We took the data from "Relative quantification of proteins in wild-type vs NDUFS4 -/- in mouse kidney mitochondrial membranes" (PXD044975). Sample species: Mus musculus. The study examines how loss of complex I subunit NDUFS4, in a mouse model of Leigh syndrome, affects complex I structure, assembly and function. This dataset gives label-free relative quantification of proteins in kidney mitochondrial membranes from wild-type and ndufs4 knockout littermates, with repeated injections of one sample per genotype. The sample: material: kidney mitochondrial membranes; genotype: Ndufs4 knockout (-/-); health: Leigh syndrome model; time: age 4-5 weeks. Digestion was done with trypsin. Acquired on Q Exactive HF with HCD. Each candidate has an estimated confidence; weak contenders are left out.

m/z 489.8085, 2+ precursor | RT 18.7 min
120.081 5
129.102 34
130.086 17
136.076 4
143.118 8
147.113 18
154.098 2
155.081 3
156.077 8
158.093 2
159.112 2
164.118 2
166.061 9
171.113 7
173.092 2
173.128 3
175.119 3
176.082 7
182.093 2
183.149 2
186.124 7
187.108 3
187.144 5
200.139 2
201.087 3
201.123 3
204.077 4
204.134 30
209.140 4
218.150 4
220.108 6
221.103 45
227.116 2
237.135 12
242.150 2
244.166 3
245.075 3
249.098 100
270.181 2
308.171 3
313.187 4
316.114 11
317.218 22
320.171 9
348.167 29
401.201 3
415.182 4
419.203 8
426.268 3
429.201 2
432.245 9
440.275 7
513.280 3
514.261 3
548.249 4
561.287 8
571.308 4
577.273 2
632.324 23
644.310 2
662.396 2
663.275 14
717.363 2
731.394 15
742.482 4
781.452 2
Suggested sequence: VHALQIVAK [secure]
Chemical formula: C45H79N13O11; Intensity explained: 23%; Bond coverage: 6 of 8; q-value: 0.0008; Species: Mus musculus; Neutral mass: 977.602 Da; Cleavage: one end was not made by the enzyme
Peak assignments: 147.113 [y1 +K]; 218.150 [y2 +A]; 317.218 [y3 +V]; 742.482 [y7]; 440.275 [y8++ +H]; 237.135 [b2 +VH]; 308.171 [b3 +A]; 662.396 [b6 +LQI]; 129.102 [y1-H2O]; 130.086 [y1-NH3]; 200.139 [y2-H2O]; 201.123 [y2-NH3]; 209.140 [a2]